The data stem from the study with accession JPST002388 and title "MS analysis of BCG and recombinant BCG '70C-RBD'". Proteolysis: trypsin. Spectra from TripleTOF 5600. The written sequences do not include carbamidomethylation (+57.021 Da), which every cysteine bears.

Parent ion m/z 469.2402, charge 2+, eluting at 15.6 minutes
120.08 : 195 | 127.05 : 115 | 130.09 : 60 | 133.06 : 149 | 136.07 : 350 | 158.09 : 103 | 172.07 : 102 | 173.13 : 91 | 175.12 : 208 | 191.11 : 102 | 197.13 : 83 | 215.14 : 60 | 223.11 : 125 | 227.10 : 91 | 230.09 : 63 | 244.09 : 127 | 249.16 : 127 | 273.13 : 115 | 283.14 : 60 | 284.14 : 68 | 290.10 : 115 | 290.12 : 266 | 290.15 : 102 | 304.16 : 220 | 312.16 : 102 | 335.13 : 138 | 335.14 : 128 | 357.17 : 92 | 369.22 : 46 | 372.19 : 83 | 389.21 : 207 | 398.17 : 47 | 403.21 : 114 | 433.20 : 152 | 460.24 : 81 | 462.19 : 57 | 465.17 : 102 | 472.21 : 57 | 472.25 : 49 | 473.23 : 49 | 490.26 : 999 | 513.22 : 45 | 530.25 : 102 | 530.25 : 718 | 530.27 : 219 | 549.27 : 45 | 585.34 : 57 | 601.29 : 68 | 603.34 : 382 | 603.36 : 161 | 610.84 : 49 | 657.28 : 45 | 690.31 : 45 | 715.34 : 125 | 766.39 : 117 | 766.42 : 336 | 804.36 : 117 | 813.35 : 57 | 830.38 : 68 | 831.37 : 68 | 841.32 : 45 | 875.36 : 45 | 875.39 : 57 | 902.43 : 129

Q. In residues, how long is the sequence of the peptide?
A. 8 residues in total.

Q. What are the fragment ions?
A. imm. Y 136.07, b2 172.07, y1 175.12, y3-NH3 372.19, y3 389.21, precursor-H2O++ 460.24, y4-H2O 472.25, y4-NH3 473.23, y4 490.26, b5 549.27, y5-H2O 585.34, y5 603.34, y6 766.42

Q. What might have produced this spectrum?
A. {"GNYLTVDR": "high, 98%"}
Looks chimeric with: AFDQIDNAPEER [z=3] - y2 304.16, y3 433.20, b4 462.19, y4 530.25, y5 601.29, b6 690.31, y6 715.34, b8 875.39